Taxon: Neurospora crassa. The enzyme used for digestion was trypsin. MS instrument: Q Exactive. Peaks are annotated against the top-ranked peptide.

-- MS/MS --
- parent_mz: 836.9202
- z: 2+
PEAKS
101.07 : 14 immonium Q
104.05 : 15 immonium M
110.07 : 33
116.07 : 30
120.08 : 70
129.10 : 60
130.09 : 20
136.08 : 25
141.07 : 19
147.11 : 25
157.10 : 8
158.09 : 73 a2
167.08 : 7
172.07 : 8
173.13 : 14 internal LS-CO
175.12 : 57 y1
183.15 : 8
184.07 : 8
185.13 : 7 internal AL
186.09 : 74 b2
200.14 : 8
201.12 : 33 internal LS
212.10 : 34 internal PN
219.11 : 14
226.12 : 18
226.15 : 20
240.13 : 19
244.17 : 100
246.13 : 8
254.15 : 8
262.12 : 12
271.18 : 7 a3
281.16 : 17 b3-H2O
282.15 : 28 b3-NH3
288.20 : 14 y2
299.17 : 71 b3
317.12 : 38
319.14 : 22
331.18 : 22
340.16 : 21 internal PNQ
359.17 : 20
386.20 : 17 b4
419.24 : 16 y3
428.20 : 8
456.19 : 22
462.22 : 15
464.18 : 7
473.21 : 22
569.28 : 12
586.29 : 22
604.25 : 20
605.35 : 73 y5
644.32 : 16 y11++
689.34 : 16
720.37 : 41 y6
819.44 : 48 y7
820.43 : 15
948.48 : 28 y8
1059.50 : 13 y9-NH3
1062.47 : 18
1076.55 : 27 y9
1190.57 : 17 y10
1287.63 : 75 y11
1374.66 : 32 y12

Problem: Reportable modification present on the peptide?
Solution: No modification to report.

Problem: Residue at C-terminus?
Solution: Arginine, i.e. R.

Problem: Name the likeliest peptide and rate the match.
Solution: NALSPNQEVDSVMLR
Match probability: 99%